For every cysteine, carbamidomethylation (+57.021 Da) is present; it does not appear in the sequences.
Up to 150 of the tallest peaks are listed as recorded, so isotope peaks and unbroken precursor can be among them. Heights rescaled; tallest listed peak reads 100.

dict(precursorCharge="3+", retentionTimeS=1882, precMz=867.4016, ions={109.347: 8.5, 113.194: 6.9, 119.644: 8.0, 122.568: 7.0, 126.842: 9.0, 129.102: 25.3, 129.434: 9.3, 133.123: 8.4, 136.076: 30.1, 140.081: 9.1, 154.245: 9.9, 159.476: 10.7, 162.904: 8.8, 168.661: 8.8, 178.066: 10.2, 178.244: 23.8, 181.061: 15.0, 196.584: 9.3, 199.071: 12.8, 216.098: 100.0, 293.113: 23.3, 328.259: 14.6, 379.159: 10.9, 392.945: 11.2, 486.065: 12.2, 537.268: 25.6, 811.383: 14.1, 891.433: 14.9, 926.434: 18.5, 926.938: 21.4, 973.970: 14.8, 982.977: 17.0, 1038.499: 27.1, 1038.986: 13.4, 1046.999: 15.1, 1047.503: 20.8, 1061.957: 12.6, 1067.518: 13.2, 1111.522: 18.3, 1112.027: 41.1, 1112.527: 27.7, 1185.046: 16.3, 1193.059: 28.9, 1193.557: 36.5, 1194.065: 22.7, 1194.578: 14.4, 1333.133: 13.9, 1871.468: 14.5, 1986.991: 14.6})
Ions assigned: 537.268: y4, 926.434: y15²⁺, 982.977: y16²⁺, 1046.999: y17²⁺, 1111.522: y18²⁺, 1193.059: y19²⁺, 216.098: b2, 379.159: b3, 129.102: y1-H2O, 973.970: y16-H2O²⁺, 1038.499: y17-NH3²⁺, 199.071: b2-NH3, 293.113: int. YE, 136.076: imm Y, 926.938: y15²⁺ M+1, 1047.503: y17²⁺ M+1, 1112.027: y18²⁺ M+1, 1112.527: y18²⁺ M+2, 1193.557: y19²⁺ M+1, 1194.065: y19²⁺ M+2, 1194.578: y19²⁺ M+3
Best candidate: SQYEQLAEQNRKDAEAW(+15.99)FNEK
Match confidence: doubtful

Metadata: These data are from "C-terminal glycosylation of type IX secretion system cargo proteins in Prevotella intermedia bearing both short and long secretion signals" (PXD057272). Material from Prevotella intermedia ATCC 25611 = DSM 20706 was analysed. Conditions of this sample: strain: ATCC 25611; medium: brain-heart infusion and tryptic soy broth with hemin, vitamin K and cysteine; time: 24 h growth. Peptides were produced with trypsin as the protease. Run on Orbitrap Fusion Lumos.